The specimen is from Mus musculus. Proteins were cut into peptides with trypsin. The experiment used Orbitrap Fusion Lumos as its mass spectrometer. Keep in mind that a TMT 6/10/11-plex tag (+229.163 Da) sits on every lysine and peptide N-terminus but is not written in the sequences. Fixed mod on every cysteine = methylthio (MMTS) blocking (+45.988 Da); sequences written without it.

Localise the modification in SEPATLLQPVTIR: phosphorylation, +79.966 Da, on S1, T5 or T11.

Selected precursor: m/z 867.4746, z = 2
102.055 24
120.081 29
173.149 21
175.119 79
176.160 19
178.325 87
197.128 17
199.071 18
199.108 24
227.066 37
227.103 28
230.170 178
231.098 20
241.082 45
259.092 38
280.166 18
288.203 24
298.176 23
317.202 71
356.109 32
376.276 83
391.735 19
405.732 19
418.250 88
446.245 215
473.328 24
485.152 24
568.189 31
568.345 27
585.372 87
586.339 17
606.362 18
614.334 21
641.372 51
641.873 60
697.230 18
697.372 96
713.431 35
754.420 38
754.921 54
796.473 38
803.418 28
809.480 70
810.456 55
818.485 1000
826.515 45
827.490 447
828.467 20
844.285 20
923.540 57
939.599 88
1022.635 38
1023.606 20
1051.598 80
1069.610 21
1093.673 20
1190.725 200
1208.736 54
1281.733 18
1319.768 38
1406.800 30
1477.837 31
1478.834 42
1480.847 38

Localized to T5: SEPAT[Phospho]LLQPVTIR. Supporting ion data: b1+ at 317.202, b2+ at 446.245 and b4+ at 614.334. Fit: T5, not S1. On the basis of y5+ at 585.372, y7+ at 826.515 and y8+ at 939.599, the site that fits is T5, not T11.

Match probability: 0.99
Interpreted peaks:
102.055  imm. E
175.119  y1+
197.128  internal PV
199.108  internal EP-CO
227.103  internal EP
230.170  whole tag
280.166  internal PVT-H2O
288.203  y2+
298.176  internal PVT
317.202  b1+
418.250  a2+
446.245  b2+
568.345  y5-NH3+
585.372  y5+
586.339  a4+
614.334  b4+
697.372  b5-H3PO4+
713.431  y6+
810.456  b6-H3PO4+
818.485  parent-H3PO4++
826.515  y7+
923.540  b7-H3PO4+
939.599  y8+
1022.635  y9-H3PO4+
1051.598  b8-H3PO4+
1093.673  y10-H3PO4+
1190.725  y11-H3PO4+
1319.768  y12-H3PO4+